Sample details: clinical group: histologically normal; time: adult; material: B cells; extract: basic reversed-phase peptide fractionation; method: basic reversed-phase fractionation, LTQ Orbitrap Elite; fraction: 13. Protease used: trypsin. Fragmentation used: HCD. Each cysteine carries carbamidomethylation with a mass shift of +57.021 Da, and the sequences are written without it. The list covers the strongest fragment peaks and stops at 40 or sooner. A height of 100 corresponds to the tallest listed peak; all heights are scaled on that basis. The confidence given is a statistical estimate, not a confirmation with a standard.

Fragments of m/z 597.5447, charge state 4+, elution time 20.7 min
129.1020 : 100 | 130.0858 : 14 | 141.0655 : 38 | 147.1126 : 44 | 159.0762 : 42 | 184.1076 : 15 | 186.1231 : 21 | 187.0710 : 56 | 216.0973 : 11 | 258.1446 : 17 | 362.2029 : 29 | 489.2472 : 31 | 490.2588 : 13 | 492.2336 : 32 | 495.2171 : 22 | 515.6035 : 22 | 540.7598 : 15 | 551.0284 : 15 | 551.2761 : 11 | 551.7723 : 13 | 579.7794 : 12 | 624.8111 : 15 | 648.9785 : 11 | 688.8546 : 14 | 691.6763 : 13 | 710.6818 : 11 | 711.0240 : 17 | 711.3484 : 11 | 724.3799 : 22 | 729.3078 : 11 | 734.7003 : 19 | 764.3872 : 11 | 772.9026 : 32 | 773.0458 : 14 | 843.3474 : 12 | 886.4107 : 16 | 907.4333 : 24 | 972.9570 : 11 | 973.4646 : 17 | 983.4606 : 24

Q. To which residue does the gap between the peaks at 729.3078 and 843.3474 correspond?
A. Between the peaks lies a gap of 114.0396, matching asparagine (N), for which the residue mass is 114.0429.

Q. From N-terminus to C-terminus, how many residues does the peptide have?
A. Number of residues: 23.

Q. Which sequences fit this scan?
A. ADAGKDGNNPAKN[Deamidated]RDASTLQSQK
Estimated confidence: 0.90
Lower-ranked matches: ADAGKDGNNPAKNRDASTLQ[Deamidated]SQK (confidence 0.05)

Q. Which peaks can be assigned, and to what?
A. 147.1126 is y1; 362.2029 is y3; 490.2588 is y4; 489.2472 is y9^2; 624.8111 is y11^2; 688.8546 is y12^2; 724.3799 is y13^2; 772.9026 is y14^2; 515.6035 is y14^3; 972.9570 is y18^2; 648.9785 is y18^3; 691.6763 is y19^3; 710.6818 is y20^3; 551.0284 is y21^4; 579.7794 is y22^4; 187.0710 is b2; 729.3078 is b8; 843.3474 is b9; 129.1020 is y1-H2O; 130.0858 is y1-NH3; 258.1446 is y2-NH3; 764.3872 is y14-NH3^2; 159.0762 is a2; 186.1231 is internal GK; 216.0973 is internal QS; 551.2761 is y21^4 M+1; 973.4646 is y18^2 M+1